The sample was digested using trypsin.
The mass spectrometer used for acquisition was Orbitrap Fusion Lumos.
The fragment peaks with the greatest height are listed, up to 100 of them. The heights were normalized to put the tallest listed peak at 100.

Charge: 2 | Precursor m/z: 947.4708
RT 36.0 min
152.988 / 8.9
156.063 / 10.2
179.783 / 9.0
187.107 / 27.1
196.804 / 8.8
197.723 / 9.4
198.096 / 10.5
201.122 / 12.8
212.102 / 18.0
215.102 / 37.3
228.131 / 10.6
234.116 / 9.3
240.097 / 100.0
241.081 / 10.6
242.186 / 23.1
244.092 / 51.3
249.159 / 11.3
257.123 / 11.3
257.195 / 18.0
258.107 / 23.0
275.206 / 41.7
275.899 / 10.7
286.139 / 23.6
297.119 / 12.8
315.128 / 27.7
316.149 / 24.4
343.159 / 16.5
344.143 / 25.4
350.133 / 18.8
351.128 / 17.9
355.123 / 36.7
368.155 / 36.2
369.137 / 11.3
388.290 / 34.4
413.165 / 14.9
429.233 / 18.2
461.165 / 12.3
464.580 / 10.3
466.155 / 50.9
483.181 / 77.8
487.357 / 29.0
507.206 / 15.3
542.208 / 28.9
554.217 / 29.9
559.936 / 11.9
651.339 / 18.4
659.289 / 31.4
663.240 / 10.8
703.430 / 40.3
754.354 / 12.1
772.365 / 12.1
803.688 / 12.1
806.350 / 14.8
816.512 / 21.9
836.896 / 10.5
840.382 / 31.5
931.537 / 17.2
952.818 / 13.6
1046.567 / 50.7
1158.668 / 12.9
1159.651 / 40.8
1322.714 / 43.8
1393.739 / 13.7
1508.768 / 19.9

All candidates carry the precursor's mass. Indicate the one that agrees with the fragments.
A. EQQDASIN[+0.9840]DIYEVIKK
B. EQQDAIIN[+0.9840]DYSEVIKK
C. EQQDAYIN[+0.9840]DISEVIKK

(C)
Matches (b and y ions) = 7 for A, 8 for B and 12 for C.

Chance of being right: 99%
Peak assignments: y2 275.21, y3 388.29, y4 487.36, y6 703.43, y7 816.51, y8 931.54, y9 1046.57, y10 1159.65, y11 1322.71, y12 1393.74, y13 1508.77, b2 258.11, y2-H2O 257.20, b2-H2O 240.10, b2-NH3 241.08, b3-H2O 368.16, b3-NH3 369.14, b4-H2O 483.18, b5-H2O 554.22, IS internal 201.12, IK internal 242.19, QD internal 244.09, QQ internal 257.12, QDA internal 315.13, DIS internal 316.15, IN[+0.9840]D internal 344.14, DAY internal 350.13, ISEV internal 429.23, YIN[+0.9840]D internal 507.21